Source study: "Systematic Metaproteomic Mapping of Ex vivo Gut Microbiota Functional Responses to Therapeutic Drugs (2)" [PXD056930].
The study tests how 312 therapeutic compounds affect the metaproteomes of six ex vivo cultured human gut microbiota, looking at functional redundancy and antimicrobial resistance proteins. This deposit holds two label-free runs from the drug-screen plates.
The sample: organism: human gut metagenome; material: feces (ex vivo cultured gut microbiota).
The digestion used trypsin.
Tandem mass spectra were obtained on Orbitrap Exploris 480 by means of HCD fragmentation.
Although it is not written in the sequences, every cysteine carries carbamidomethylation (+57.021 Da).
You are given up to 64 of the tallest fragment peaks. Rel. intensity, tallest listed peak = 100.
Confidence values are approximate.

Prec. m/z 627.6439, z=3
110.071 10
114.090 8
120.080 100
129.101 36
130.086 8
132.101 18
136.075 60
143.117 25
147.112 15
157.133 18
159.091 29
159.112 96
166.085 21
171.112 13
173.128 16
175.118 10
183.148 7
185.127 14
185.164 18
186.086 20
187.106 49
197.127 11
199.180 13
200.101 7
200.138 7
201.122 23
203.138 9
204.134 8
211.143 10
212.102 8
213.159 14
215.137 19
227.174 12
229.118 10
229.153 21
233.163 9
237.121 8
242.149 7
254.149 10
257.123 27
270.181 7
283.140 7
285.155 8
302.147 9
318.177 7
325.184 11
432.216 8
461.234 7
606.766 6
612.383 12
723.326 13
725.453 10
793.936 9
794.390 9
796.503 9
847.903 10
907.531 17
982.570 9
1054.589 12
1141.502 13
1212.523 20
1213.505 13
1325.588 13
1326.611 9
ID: SVANAIIAACDEVLNNGK plus a sodium ion in place of a proton (+21.982 Da), site not determined
Match confidence: tentative, 40%
Other possibilities: none of these (tentative, 60%)
Neutral mass: 1879.910 Da
Peaks accounted for:
129.101 → y1-H2O
130.086 → y1-NH3
147.112 → y1
159.112 → a2
187.106 → b2
204.134 → y2
257.123 → int ANA
285.155 → int VAN
318.177 → y3
432.216 → y4
606.766 → y11^2+
847.903 → y16^2+
1141.502 → y10
1212.523 → y11
1325.588 → y12